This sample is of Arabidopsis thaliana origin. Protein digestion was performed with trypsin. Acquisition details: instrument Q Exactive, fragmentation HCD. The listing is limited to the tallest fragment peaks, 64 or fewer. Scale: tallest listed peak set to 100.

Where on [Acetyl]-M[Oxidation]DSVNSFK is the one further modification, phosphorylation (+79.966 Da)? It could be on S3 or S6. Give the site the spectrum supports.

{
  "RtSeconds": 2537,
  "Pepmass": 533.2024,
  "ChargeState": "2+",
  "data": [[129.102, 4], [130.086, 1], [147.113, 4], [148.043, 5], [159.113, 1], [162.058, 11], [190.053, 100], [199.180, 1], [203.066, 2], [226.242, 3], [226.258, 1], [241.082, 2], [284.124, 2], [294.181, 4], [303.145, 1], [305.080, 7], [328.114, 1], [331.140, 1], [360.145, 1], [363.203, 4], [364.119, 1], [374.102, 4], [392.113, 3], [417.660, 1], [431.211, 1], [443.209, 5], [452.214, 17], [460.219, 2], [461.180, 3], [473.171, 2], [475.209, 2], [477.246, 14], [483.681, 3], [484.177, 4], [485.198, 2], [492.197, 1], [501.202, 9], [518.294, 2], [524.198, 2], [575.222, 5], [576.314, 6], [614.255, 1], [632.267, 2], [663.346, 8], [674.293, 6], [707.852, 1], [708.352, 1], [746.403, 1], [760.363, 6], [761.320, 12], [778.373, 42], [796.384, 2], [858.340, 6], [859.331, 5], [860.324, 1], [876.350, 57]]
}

Fits S6, not S3: y3 at 461.180, y4 at 575.222 and y5 at 674.293. The modified residue is S6: [Acetyl]-M[Oxidation]DSVNS[Phospho]FK.

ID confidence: secure
Peak identities:
y1-H2O	129.10
y1-NH3	130.09
y1	147.11
a1	162.06
b1	190.05
int. DS	203.07
b2-CH4SO	241.08
y2	294.18
b2	305.08
b3-CH4SO	328.11
y3-H3PO4	363.20
a3	364.12
b3-H2O	374.10
b3	392.11
y3	461.18
b4-H2O	473.17
y4-H3PO4	477.25
prec-CH4SO++	501.20
prec-H2O++	524.20
y4	575.22
y5-H3PO4	576.31
y6-H3PO4	663.35
y5	674.29
y6	761.32
y7-H3PO4	778.37
y7-H2O	858.34
y7-NH3	859.33
y7	876.35